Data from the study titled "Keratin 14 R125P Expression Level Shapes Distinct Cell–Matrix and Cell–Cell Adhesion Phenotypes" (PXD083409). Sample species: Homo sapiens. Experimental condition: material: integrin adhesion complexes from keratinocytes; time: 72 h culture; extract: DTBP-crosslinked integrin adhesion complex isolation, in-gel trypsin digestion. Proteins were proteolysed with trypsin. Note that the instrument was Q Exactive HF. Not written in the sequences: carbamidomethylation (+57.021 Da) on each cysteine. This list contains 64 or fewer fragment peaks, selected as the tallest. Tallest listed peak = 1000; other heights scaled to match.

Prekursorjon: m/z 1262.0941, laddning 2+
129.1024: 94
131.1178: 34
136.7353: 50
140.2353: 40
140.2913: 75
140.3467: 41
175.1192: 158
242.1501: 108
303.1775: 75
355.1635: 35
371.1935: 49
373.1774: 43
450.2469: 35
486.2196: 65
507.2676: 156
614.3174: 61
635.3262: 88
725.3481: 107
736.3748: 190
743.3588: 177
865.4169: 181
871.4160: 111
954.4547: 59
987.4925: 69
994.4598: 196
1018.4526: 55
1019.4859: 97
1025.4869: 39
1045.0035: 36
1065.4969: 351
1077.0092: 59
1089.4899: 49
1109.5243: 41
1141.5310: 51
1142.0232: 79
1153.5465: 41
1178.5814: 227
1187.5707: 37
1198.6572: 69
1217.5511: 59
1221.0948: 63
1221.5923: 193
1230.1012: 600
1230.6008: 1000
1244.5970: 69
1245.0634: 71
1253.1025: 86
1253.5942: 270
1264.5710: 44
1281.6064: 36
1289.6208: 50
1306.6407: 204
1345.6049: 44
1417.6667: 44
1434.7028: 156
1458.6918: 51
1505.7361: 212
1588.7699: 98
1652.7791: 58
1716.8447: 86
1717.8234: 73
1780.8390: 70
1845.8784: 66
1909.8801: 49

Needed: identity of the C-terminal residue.
R, arginine.

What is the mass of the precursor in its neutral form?
It comes to 2522.174 Da, via (m/z − 1.00728) × 2.

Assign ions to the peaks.
175.1192 y1+; 303.1775 y2+; 450.2469 y3+; 507.2676 y4+; 635.3262 y5+; 736.3748 y6+; 865.4169 y7+; 994.4598 y8+; 1065.4969 y9+; 1178.5814 y10+; 1306.6407 y11+; 1434.7028 y12+; 1505.7361 y13+; 1652.7791 y14+; 1780.8390 y15+; 1909.8801 y16+; 1019.4859 y17++; 1077.0092 y18++; 1141.5310 y19++; 242.1501 b2+; 371.1935 b3+; 486.2196 b4+; 614.3174 b5+; 743.3588 b6+; 871.4160 b7+; 1018.4526 b8+; 1089.4899 b9+; 1217.5511 b10+; 1345.6049 b11+; 1458.6918 b12+; 1289.6208 y11-NH3+; 1417.6667 y12-NH3+; 1588.7699 y14-CH4SO+; 1845.8784 y16-CH4SO+; 987.4925 y17-CH4SO++; 1045.0035 y18-CH4SO++; 1109.5243 y19-CH4SO++; 725.3481 b6-H2O+; 954.4547 b8-CH4SO+; 1025.4869 b9-CH4SO+; 1153.5465 b10-CH4SO+; 1281.6064 b11-CH4SO+; 1230.1012 parent-CH4SO++; 1142.0232 y19++ iso1; 1230.6008 parent-CH4SO++ iso1

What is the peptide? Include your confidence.
LQEDKEQM[Oxidation]AQQLAEETQGFQR
Confidence: 99%

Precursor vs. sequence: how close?
The m/z calculates to 1262.0926, so the error is +1.2 ppm.